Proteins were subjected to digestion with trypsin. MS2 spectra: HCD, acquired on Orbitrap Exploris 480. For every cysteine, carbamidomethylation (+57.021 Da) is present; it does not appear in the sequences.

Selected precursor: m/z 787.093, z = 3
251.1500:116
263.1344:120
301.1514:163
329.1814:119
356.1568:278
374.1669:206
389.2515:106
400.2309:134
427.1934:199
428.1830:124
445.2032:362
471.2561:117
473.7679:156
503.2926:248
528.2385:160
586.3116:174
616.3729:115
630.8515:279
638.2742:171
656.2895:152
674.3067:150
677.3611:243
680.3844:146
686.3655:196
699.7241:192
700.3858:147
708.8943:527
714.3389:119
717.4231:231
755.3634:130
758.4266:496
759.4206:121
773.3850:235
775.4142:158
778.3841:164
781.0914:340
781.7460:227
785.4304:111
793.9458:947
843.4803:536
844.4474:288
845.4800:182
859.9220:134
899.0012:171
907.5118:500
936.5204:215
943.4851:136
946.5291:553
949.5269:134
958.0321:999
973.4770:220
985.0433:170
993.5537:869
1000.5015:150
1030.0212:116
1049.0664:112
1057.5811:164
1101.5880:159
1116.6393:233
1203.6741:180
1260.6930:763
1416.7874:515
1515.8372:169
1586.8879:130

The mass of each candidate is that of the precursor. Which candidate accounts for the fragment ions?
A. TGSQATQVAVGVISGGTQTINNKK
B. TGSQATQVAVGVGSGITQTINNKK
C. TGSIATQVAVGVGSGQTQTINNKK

B fits best. b and y ions matched to peaks: 27 for A, 29 for B and 8 for C.

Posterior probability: 0.99
Fragment ions: 301.1514 is internal QAT; 329.1814 is internal TQV; 356.1568 is b4-H2O; 374.1669 is b4; 389.2515 is y3; 427.1934 is b5-H2O; 428.1830 is b5-NH3; 445.2032 is b5; 473.7679 is y8^2+; 503.2926 is y4; 528.2385 is b6-H2O; 616.3729 is y5; 630.8515 is y12^2+; 656.2895 is b7-H2O; 674.3067 is b7; 680.3844 is y13^2+; 708.8943 is y14^2+; 717.4231 is y6; 755.3634 is b8-H2O; 758.4266 is y15^2+; 773.3850 is b8; 781.0914 is parent-H2O^3+; 785.4304 is y16-NH3^2+; 793.9458 is y16^2+; 843.4803 is y17^2+; 845.4800 is y7; 899.0012 is y18-NH3^2+; 907.5118 is y18^2+; 943.4851 is b10; 946.5291 is y8; 949.5269 is y19-NH3^2+; 958.0321 is y19^2+; 985.0433 is y20-NH3^2+; 993.5537 is y20^2+; 1000.5015 is b11; 1049.0664 is y21-NH3^2+; 1057.5811 is y21^2+; 1116.6393 is y10; 1203.6741 is y11; 1260.6930 is y12; 1416.7874 is y14; 1515.8372 is y15; 1586.8879 is y16